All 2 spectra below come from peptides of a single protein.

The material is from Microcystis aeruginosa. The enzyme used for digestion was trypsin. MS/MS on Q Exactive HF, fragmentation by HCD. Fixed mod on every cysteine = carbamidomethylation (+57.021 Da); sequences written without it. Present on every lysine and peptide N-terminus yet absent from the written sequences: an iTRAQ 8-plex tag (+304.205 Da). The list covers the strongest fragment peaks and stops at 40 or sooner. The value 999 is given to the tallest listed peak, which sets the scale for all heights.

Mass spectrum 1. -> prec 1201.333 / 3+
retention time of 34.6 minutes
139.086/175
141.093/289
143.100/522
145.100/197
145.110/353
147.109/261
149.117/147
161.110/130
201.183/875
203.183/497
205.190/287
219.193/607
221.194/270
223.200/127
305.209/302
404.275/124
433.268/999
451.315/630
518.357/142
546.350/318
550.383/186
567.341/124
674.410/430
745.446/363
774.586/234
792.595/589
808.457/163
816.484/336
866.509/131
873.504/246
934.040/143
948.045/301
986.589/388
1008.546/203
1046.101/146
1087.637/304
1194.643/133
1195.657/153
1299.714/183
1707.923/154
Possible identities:
1. QLQAAGLTPDKYPVMSVSVAEEEVK, almost certain, 99%
Fragment ions: 305.209: whole tag; 433.268: b1; 451.315: y1; 518.357: a2; 546.350: b2; 550.383: y2; 674.410: b3; 745.446: b4; 816.484: b5; 866.509: b11²⁺; 873.504: b6; 948.045: b12²⁺; 986.589: b7; 1008.546: y6; 1046.101: b14²⁺; 1087.637: b8; 1194.643: y8; 1195.657: precursor-NH3³⁺; 1299.714: b10

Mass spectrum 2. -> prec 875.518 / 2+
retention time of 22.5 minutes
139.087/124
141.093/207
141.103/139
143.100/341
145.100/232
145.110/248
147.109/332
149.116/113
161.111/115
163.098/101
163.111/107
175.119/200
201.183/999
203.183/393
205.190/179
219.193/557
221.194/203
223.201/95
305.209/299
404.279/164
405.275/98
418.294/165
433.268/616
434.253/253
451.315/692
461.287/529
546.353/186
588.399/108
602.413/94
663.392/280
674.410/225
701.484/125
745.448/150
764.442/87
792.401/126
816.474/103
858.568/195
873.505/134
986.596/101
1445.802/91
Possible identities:
1. QLQAAGLTPDK, almost certain, 99%
Fragment ions: 305.209: whole tag; 405.275: a1; 433.268: b1; 451.315: y1; 546.353: b2; 663.392: y3; 674.410: b3; 745.448: b4; 764.442: y4; 873.505: b6; 986.596: b7

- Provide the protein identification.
  ABC-type urea transport system substrate-binding protein (MAE_06220, B0JPD3).

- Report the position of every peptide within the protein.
  QLQAAGLTPDK (260-270), QLQAAGLTPDKYPVMSVSVAEEEVK (260-284).

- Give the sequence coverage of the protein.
  The sequence coverage is 25 of 438 residues, equal to 6%.